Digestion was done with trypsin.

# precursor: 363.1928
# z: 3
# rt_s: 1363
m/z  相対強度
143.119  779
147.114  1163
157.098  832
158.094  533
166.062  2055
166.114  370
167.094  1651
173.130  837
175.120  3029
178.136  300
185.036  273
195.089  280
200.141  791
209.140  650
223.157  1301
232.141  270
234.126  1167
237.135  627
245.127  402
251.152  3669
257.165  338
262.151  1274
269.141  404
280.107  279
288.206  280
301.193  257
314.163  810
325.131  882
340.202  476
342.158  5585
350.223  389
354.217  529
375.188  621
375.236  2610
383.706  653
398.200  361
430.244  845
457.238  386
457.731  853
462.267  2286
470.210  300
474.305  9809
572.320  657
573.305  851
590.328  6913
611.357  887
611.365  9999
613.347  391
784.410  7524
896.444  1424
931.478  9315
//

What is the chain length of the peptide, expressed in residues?
Peptide length = 9 residues.

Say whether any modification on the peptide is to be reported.
Yes, the peptide carries carbamidomethylation on H4.

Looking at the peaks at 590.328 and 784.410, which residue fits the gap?
The residue mass of histidine (H) with carbamidomethylation is 194.080, which matches the gap of 194.082.

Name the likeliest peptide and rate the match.
GVFH(cam)QTVSR (prob. 90%)

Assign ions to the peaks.
157.10: b2
158.09: y1-NH3
175.12: y1
245.13: y2-NH3
262.15: y2
383.71: y6-H2O^2
457.24: b8^2
457.73: y7-NH3^2
462.27: y4
572.32: y5-H2O
573.31: y5-NH3
590.33: y5
784.41: y6
931.48: y7

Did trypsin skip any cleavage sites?
Zero missed sites.

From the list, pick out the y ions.
y1, y2, y4, y5, y6 and y7.